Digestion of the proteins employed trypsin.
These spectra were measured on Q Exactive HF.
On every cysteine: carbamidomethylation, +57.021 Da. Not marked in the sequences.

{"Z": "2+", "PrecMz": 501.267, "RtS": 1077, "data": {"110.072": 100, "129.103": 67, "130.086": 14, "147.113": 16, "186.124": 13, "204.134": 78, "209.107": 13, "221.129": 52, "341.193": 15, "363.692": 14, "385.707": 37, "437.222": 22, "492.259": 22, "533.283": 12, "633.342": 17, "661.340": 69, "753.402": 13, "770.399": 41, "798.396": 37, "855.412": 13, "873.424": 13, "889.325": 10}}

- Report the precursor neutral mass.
  1000.519 Da [(m/z − 1.00728) × 2].

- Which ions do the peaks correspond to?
  m/z 147.113: y1
m/z 204.134: y2
m/z 341.193: y3
m/z 753.402: y6
m/z 533.283: b4
m/z 661.340: b5
m/z 798.396: b6
m/z 855.412: b7
m/z 129.103: y1-H2O
m/z 130.086: y1-NH3
m/z 186.124: y2-H2O
m/z 221.129: a2
m/z 633.342: a5
m/z 770.399: a6
m/z 492.259: p-H2O++
m/z 110.072: imm. H

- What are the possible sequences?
  TFRQQHGK - secure

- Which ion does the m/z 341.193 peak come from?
  It is y3 at m/z 341.193: the last 3 residues (HGK), charge 1+.

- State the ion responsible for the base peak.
  The m/z 110.072 peak is imm. H, meaning the immonium ion of histidine.